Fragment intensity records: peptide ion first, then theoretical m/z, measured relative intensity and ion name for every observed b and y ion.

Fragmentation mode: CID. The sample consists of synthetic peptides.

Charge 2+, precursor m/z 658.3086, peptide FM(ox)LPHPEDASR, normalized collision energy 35
(262.151,2%) <y2+>
(289.132,2%) <y5++>
(295.111,21%) <b2+>
(321.657,7%) <b5++>
(333.188,16%) <y3+>
(337.659,2%) <y6++>
(406.188,18%) <y7++>
(408.195,18%) <b3+>
(434.705,4%) <b7++>
(448.215,9%) <y4+>
(454.715,23%) <y8++>
(492.218,2%) <b8++>
(505.248,2%) <b4+>
(511.257,17%) <y9++>
(527.737,2%) <b9++>
(571.253,1%) <b10++>
(577.258,2%) <y5+>
(584.774,14%) <y10++>
(642.307,25%) <b5+>
(674.310,61%) <y6+>
(739.360,3%) <b6+>
(811.369,10%) <y7+>
(868.402,4%) <b7+>
(908.422,100%) <y8+>
(983.429,18%) <b8+>
(1021.506,15%) <y9+>
(1054.466,3%) <b9+>
(1141.498,15%) <b10+>
(1168.542,1%) <y10+>

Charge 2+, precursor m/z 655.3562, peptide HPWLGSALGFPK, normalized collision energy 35
(235.119,36%) <b2+>
(244.166,7%) <y2+>
(586.827,100%) <y11++>
(776.430,14%) <y8+>
(889.514,21%) <y9+>
(1066.547,7%) <b10+>
(1075.594,86%) <y10+>
(1172.646,7%) <y11+>

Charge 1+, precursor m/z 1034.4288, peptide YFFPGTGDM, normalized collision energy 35
(577.229,100%) <y6+>
(612.282,2%) <b5+>
(713.329,3%) <b6+>
(724.297,45%) <y7+>
(770.351,2%) <b7+>
(885.378,8%) <b8+>

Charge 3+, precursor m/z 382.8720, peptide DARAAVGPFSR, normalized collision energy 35
(175.119,2%) <y1+>
(243.127,5%) <b5++>
(253.640,83%) <y4++>
(262.151,4%) <y2+>
(282.150,100%) <y5++>
(292.661,20%) <b6++>
(321.172,35%) <b7++>
(331.685,11%) <y6++>
(369.698,8%) <b8++>
(409.219,15%) <y3+>
(414.210,3%) <b4+>
(443.233,2%) <b9++>
(480.772,3%) <y9++>
(485.247,16%) <b5+>
(486.749,4%) <b10++>
(506.272,41%) <y4+>
(563.294,31%) <y5+>
(584.315,47%) <b6+>
(641.337,29%) <b7+>
(662.362,2%) <y6+>

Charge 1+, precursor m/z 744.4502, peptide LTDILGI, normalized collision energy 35
(302.207,1%) <y3+>
(330.166,17%) <b3+>
(415.292,13%) <y4+>
(443.250,41%) <b4+>
(530.318,2%) <y5+>
(556.334,100%) <b5+>
(613.356,38%) <b6+>
(631.366,3%) <y6+>

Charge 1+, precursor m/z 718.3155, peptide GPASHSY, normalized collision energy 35
(226.119,2%) <b3+>
(269.113,2%) <y2+>
(313.151,2%) <b4+>
(406.172,36%) <y3+>
(450.210,95%) <b5+>
(493.204,40%) <y4+>
(537.242,100%) <b6+>
(564.241,10%) <y5+>
(661.294,4%) <y6+>

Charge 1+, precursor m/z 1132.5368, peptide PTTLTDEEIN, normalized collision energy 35
(413.239,2%) <b4+>
(514.287,6%) <b5+>
(619.257,1%) <y5+>
(629.314,14%) <b6+>
(720.305,3%) <y6+>
(758.357,12%) <b7+>
(833.389,3%) <y7+>
(887.399,59%) <b8+>
(934.436,2%) <y8+>
(1000.483,100%) <b9+>